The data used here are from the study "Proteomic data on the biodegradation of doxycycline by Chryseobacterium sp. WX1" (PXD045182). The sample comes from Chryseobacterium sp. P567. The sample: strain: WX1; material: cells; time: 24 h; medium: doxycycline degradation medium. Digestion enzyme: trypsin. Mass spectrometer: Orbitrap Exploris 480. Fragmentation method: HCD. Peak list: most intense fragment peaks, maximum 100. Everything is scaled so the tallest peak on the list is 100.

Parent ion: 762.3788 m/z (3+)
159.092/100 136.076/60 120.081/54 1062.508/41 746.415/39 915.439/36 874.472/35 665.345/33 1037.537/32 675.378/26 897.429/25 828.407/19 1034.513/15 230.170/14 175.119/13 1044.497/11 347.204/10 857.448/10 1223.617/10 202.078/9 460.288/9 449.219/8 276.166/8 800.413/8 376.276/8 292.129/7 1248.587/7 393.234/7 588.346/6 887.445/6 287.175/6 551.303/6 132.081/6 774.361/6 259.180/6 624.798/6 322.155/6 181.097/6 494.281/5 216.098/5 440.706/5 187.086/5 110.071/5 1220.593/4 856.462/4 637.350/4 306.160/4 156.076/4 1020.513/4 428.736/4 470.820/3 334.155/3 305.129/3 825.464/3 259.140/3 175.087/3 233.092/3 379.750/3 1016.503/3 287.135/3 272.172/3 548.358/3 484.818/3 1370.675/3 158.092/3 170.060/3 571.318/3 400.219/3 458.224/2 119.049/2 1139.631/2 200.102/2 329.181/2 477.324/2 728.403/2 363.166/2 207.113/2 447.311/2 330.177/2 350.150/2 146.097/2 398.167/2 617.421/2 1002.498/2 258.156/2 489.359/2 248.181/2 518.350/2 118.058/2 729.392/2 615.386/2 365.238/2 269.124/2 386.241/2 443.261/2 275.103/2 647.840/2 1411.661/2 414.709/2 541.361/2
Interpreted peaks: y1 at 175.119 | y2 at 276.166 | y3 at 347.204 | y4 at 460.288 | y5 at 588.346 | y6 at 675.378 | y7 at 746.415 | y8 at 874.472 | y9 at 1037.537 | y10 at 1223.617 | y11 at 1370.675 | b1 at 393.234 | b2 at 494.281 | b3 at 551.303 | b4 at 665.345 | b5 at 828.407 | b6 at 915.439 | b7 at 1062.508 | b8 at 1248.587 | b9 at 1411.661 | y1-NH3 at 158.092 | y2-H2O at 258.156 | y2-NH3 at 259.140 | y3-NH3 at 330.177 | y4-NH3 at 443.261 | y5-NH3 at 571.318 | y7-H2O at 728.403 | y7-NH3 at 729.392 | y8-H2O at 856.462 | y8-NH3 at 857.448 | y8-H2O++ at 428.736 | y9-NH3 at 1020.513 | b6-H2O at 897.429 | b7-H2O at 1044.497 | a1 at 365.238 | a4 at 637.350 | a5 at 800.413 | a6 at 887.445 | a7 at 1034.513 | a8 at 1220.593 | internal-QA at 200.102 | internal-SQ at 216.098 | internal-QAS-H2O at 269.124 | internal-QAS at 287.135 | internal-YQ at 292.129 | internal-FW-CO at 306.160 | internal-WY-CO at 322.155 | internal-SQL at 329.181 | internal-FW at 334.155 | internal-WY at 350.150 | internal-YQA at 363.166 | internal-ASQL at 400.219 | immonium F at 120.081 | immonium Y at 136.076 | immonium W at 159.092 | tag ion at 230.170
Ranking:
1. (+229.16)-YTGNYSFWYQASQLATR 99%
Modified residues: a TMT 6/10/11-plex tag on the N-terminus; Formula: C103[13C]4H150N25[15N]O30; Theoretical neutral mass: 2284.1116 Da; Mass error: +1.3 ppm; Backbone bonds with an ion: 16 of 16; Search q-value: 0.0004; Precursor neutral mass: 2284.115 Da; Cleavage: one end was not made by the enzyme